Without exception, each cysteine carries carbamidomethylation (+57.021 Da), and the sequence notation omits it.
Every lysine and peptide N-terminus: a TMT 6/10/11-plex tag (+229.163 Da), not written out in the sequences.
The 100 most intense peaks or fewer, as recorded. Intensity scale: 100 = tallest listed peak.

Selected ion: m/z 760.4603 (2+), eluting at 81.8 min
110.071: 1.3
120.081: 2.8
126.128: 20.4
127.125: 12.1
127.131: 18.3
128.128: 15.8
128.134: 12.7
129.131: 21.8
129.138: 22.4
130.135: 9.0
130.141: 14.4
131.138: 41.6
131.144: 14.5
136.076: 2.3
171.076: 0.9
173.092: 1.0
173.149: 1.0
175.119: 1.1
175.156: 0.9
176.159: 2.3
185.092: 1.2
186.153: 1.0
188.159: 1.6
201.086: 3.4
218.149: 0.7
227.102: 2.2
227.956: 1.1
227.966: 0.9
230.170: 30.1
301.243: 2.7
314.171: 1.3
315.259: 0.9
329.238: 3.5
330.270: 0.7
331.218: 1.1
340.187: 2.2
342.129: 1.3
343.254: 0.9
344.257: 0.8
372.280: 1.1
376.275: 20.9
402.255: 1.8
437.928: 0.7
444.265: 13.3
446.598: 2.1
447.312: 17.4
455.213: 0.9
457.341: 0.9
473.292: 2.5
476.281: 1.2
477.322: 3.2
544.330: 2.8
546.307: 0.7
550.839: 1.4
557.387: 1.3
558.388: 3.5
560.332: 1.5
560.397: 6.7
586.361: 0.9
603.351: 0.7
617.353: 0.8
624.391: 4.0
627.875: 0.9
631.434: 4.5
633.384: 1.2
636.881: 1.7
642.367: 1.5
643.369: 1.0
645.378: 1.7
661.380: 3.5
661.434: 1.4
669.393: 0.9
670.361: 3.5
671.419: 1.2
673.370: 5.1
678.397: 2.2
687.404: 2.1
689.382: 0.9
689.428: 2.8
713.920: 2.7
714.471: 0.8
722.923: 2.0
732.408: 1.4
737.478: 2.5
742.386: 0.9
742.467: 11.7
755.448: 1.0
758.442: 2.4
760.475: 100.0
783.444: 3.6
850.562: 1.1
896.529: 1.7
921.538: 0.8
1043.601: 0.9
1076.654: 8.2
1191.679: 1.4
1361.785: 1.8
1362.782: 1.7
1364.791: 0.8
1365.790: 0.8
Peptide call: VDPELIFTK (0.99)
Modifications: only the fixed ones; Formula: C66[13C]8H120N12[15N]2O19; Mass error: -0.2 ppm; Intensity explained: 57%; Cleavages seen: 7 of 8; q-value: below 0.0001; Measured neutral mass: 1518.906 Da; Residues whose order the peaks leave open: P3-E4
Matched peaks: F immonium at 120.081; tag reporter at 126.128; tag reporter at 127.125; tag reporter at 127.131; tag reporter at 128.128; tag reporter at 128.134; tag reporter at 129.131; tag reporter at 129.138; tag reporter at 130.135; tag reporter at 130.141; tag reporter at 131.138; tag reporter at 131.144; cleaved tag at 230.170; a_1 at 301.243; b_1 at 329.238; internal-PEL at 340.187; internal-DPE at 342.129; y_1 at 376.275; b_2 at 444.265; internal-DPEL at 455.213; y_2 at 477.322; y_3 at 624.391; a_4 at 642.367; a_4 isotope at 643.369; b_4 at 670.361; y_4 at 737.478; a_5 at 755.448; b_5 at 783.444; y_5 at 850.562; b_6 at 896.529; b_7 at 1043.601; y_7 at 1076.654; y_8 at 1191.679

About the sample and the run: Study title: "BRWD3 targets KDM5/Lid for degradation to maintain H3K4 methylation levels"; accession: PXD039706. Sampled organism(s): Drosophila melanogaster. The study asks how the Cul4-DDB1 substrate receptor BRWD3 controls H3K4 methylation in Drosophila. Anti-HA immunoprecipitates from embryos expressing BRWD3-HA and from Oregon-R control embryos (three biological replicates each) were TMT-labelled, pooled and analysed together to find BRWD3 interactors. Sample details: material: embryos; time: 18-24 h after egg laying; extract: anti-HA immunoprecipitation; mixed conditions: BRWD3-HA IP and Oregon-R control IP, 3 replicates each. The protein sample was treated with trypsin for digestion. Tandem mass spectra were obtained on Orbitrap Fusion by means of HCD fragmentation.